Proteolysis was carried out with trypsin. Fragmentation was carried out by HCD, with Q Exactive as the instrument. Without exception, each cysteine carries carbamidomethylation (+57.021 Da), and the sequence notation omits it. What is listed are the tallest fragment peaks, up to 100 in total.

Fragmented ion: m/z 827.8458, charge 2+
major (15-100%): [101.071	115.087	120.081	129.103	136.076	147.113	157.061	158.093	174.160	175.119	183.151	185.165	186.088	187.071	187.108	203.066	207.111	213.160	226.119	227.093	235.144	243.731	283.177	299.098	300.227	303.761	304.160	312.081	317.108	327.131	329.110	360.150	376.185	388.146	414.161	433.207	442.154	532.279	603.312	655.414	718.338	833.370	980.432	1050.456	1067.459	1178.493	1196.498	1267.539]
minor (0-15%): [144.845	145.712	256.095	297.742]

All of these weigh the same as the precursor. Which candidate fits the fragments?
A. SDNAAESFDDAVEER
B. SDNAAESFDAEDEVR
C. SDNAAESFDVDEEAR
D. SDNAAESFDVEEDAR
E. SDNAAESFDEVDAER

Option A. Matched ions (b and y): 14 for A, 10 for B, 10 for C, 10 for D and 11 for E.

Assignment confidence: secure, 99%
Annotated peaks:
y1	175.119
y2	304.160
y3	433.207
y4	532.279
y5	603.312
y6	718.338
y7	833.370
y8	980.432
y9	1067.459
y10	1196.498
y11	1267.539
b2	203.066
b3	317.108
b4	388.146
y1-NH3	158.093
y9-NH3	1050.456
y10-H2O	1178.493
b3-H2O	299.098
b5-NH3	442.154
a4	360.150
internal-NA	186.088
internal-DA	187.071
imm(F)	120.081